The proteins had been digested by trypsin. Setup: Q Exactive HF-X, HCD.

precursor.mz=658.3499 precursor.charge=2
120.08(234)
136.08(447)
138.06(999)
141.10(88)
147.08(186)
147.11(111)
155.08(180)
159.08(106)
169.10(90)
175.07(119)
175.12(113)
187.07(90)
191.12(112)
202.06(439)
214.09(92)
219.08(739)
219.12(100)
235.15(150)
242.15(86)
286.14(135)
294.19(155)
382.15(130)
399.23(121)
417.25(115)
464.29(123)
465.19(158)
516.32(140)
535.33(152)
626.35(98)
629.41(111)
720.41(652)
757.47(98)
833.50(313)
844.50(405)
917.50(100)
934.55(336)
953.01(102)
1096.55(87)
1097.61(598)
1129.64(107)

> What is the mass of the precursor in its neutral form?
It is 1314.685 Da, since (m/z − 1.00728) × 2 gives that value.

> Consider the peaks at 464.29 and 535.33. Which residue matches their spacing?
Observed 71.04, residue mass 71.04, matched to alanine (A).

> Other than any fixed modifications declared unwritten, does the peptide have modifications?
Yes, modified as follows: oxidation on M2.

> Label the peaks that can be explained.
120.08 immonium F | 136.08 immonium Y | 147.11 y1 | 155.08 b2-CH4SO | 219.08 b2 | 242.15 int. AGL | 294.19 y2 | 382.15 b3 | 417.25 y8^2+ | 464.29 y4 | 465.19 b4-H2O | 535.33 y5 | 626.35 prec-CH4SO^2+ | 720.41 y7 | 833.50 y8 | 934.55 y9 | 1097.61 y10

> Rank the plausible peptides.
AM[+15.9949]YTIGQAGLFK
Est. probability: 0.99

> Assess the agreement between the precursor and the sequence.
A theoretical m/z of 658.3394 puts the error at +16.0 ppm.

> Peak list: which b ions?
b2 and b3.

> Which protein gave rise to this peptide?
TIGR01457 family HAD-type hydrolase (CNY62_08355, A0A1D2K067, Brochothrix thermosphacta), residues 88 to 99 (shared; other genes: 1).

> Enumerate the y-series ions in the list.
y1, y2, y4, y5, y7, y8, y9 and y10.